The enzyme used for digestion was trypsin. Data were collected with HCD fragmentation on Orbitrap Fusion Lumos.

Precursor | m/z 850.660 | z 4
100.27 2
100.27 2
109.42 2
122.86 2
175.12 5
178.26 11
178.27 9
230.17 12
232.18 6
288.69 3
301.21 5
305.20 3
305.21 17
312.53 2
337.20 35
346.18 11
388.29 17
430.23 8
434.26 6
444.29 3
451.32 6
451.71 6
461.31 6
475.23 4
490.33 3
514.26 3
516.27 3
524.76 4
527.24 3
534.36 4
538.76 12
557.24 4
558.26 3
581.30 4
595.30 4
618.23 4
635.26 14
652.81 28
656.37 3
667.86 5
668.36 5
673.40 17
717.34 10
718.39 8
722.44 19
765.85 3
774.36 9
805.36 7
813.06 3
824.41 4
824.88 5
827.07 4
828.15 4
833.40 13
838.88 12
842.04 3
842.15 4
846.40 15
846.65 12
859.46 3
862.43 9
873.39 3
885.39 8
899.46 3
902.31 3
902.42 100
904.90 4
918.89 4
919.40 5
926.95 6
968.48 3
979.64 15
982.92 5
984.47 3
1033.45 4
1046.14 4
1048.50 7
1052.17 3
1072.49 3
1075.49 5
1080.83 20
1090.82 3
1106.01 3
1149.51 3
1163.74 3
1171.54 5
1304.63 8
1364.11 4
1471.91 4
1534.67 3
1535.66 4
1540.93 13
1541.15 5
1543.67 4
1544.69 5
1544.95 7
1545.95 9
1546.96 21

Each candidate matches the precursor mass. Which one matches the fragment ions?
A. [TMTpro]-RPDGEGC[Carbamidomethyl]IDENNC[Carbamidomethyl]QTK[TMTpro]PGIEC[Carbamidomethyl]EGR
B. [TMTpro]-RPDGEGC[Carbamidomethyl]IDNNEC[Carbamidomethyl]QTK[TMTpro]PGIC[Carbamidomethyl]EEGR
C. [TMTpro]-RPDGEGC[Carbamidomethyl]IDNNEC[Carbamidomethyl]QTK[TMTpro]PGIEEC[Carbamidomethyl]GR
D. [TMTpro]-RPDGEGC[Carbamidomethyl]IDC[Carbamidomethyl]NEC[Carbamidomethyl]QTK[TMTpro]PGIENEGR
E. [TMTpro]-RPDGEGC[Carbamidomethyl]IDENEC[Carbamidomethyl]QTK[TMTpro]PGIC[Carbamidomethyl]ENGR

It's E: [TMTpro]-RPDGEGC[Carbamidomethyl]IDENEC[Carbamidomethyl]QTK[TMTpro]PGIC[Carbamidomethyl]ENGR.

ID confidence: high
Fragment assignments:
175.12  y1
346.18  y3
475.23  y4
635.26  y5
805.36  y7
902.42  y8
451.71  y8 2+
667.86  y9 2+
718.39  y10 2+
862.43  y12 2+
926.95  y13 2+
1048.50  y15 2+
1106.01  y16 2+
1364.11  y21 2+
461.31  b1
673.40  b3
337.20  b3 2+
859.46  b5
430.23  b5 2+
538.76  b7 2+
595.30  b8 2+
1304.63  b9
652.81  b9 2+
717.34  b10 2+
774.36  b11 2+
838.88  b12 2+
918.89  b13 2+
982.92  b14 2+
1033.45  b15 2+
833.40  b16 3+
618.23  y5-NH3
885.39  y8-NH3
656.37  b3-NH3
899.46  b6-NH3
765.85  b11-NH3 2+
846.40  prec-NH3 4+
534.36  internal-TK[TMTpro]
557.24  internal-PGIC[Carbamidomethyl]E
305.21  tag ion
668.36  y9 2+ isotope
846.65  prec-NH3 4+ isotope
919.40  b13 2+ isotope